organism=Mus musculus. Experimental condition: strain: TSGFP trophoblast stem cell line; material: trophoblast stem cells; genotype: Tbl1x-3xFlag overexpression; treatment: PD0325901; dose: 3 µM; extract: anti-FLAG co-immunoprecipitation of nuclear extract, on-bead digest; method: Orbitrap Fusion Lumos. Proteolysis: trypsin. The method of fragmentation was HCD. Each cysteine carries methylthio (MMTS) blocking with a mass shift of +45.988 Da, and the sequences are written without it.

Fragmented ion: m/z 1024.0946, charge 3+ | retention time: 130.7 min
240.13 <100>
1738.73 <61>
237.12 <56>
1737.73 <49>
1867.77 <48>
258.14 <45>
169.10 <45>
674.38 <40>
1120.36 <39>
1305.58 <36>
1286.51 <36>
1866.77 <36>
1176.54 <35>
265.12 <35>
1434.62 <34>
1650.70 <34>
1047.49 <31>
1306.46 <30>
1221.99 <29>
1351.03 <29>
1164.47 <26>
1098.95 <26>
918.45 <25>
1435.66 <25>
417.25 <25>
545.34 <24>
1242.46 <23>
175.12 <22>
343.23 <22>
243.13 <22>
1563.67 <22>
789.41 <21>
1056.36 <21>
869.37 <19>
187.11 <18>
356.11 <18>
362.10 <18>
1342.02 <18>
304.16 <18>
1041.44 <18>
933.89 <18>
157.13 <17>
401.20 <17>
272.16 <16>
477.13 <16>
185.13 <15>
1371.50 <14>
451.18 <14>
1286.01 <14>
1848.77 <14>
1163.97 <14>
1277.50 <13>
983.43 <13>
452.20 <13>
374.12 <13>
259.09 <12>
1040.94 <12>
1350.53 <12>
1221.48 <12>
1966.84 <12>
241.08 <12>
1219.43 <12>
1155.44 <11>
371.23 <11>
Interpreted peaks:
- y1 +R, 175.12
- y2 +E, 304.16
- y3 +L, 417.25
- y4 +K, 545.34
- y5 +E, 674.38
- y6 +D, 789.41
- y7 +E, 918.45
- y8 +E, 1047.49
- y9 +E, 1176.54
- y10 +E, 1305.58
- y11 +E, 1434.62
- y12 +E, 1563.67
- y13 +S, 1650.70
- y14 +S, 1737.73
- y14++, 869.37
- y15 +E, 1866.77
- y15++, 933.89
- y16++ +V, 983.43
- y17++ +D, 1040.94
- y19++ +MD, 1163.97
- y20++ +D, 1221.48
- y21++ +E, 1286.01
- y22++ +E, 1350.53
- b2 +VS, 187.11
- b3 +A, 258.14
- b4 +L, 371.23
- y15-H2O, 1848.77
- y21-NH3++, 1277.50
- y22-NH3++, 1342.02
- b2-H2O, 169.10
- b3-H2O, 240.13
- a4, 343.23
- int(AL-CO), 157.13
- int(AL), 185.13
- int(EE-H2O), 241.08
- int(LE), 243.13
- int(EE), 259.09
- int(SAL), 272.16
- int(EED-H2O), 356.11
- int(DMD), 362.10
- int(EED), 374.12
- int(SALE), 401.20
- int(DMDD), 477.13
- y17++ iso1, 1041.44
- y19++ iso1, 1164.47
- y20++ iso1, 1221.99
- y21++ iso1, 1286.51
- y22++ iso1, 1351.03
- y14 iso1, 1738.73
- y15 iso1, 1867.77
Putative IDs: {"VSALEEDMDDVESSEEEEEEDEKLER": "99%"}
Modifications: none | Intensity explained: 79% | Bond coverage: 23 of 25 | From protein: Pre-mRNA-splicing factor 38A (Prpf38a, Q4FK66) | Position in protein: 181-206 | Taxon: Mus musculus | Order taken from the database: V1-S2, M8-D9
Probably mixed in: TYADYESVNECM(ox)EGVCK (2+, m/z 1024.88): b2 265.12, b4 451.18, y4 452.20, y9 1120.36, y10 1219.43, y11 1306.46